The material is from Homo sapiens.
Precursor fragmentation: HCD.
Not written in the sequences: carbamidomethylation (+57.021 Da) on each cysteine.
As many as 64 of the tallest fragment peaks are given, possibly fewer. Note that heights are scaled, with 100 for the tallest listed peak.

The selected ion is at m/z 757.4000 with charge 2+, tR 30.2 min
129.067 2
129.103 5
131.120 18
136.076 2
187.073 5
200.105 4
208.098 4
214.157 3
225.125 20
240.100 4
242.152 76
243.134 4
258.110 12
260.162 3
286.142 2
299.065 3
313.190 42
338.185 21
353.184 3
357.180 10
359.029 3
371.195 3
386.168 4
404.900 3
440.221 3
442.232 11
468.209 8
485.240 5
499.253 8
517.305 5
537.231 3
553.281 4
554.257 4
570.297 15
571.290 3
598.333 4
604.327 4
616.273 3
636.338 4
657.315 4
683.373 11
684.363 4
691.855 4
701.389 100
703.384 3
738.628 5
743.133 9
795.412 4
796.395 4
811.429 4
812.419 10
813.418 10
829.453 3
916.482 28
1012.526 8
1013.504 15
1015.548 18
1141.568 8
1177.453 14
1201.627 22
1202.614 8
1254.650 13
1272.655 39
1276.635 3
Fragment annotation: 129.067 AG internal, 187.073 GE internal, 200.105 QA internal, 214.157 a2, 225.125 b2-NH3, 240.100 EQ-H2O internal, 242.152 b2, 243.134 y2-NH3, 258.110 EQ internal, 260.162 y2, 286.142 GEV internal, 313.190 b3, 353.184 b4-NH3, 357.180 AGEV internal, 371.195 y3-H2O, 386.168 QAGE internal, 442.232 PSKE internal, 499.253 b5, 517.305 y4, 570.297 PSKEQ internal, 598.333 b6, 604.327 y5, 683.373 y6-H2O, 684.363 y6-NH3, 691.855 b13(2+), 701.389 y6, 795.412 b8-H2O, 796.395 b8-NH3, 811.429 y7-H2O, 812.419 y7-NH3, 813.418 b8, 829.453 y7, 916.482 y8, 1015.548 y9, 1201.627 y11, 1254.650 b12, 1272.655 y12
Hits:
1. IQAGEVSQPSKEQL - near certain, 99%
Calculated mass: 1512.7784 Da
Error: +4.7 ppm
Matched intensity: 75%
Bonds covered: 10 of 13
Organism: Homo sapiens
Precursor neutral mass: 1512.785 Da
Order taken from the database: I1-Q2, G4-E5, K11-E12